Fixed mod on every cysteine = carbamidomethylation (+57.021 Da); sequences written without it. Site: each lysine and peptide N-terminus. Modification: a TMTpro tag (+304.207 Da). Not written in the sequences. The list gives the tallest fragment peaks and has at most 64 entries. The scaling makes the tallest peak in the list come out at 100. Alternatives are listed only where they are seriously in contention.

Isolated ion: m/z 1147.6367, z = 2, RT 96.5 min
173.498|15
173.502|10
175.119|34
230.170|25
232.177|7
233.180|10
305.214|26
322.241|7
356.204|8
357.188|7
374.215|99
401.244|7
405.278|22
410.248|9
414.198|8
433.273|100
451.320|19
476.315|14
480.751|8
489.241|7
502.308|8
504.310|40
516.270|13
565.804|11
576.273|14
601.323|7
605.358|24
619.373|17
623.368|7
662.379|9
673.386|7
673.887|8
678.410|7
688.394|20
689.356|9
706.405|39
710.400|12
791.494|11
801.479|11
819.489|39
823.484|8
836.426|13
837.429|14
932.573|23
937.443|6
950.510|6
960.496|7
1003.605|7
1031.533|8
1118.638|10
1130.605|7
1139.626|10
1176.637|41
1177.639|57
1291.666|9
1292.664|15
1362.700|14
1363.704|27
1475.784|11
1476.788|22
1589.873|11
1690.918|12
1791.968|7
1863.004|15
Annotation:
175.119 y1
305.214 cleaved tag
356.204 y3-H2O
357.188 y3-NH3
374.215 y3
405.278 a1
414.198 int(IADN)
433.273 b1
476.315 a2
489.241 y4
504.310 b2
576.273 y5
605.358 b3
678.410 a4
688.394 b4-H2O
689.356 y6
706.405 b4
791.494 a5
801.479 b5-H2O
819.489 b5
836.426 y7
837.429 y7 13C
932.573 b6
1003.605 b7
1118.638 b8
1176.637 y10
1177.639 y10 13C
1291.666 y11
1362.700 y12
1475.784 y13
Best hit: QATTIIADNIIFLSDQAR (0.99)
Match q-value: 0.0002 | Protein match: Single-stranded DNA-binding protein, mitochondrial (Ssbp1, P28042) | Position in protein: 128-145 | Species: Rattus norvegicus | Precursor neutral mass: 2293.259 Da | Residues whose order the peaks leave open: N9-I11, Q16-A17

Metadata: organism=Rattus norvegicus. The proteins underwent trypsin digestion. Run on Orbitrap Fusion, fragmented with HCD.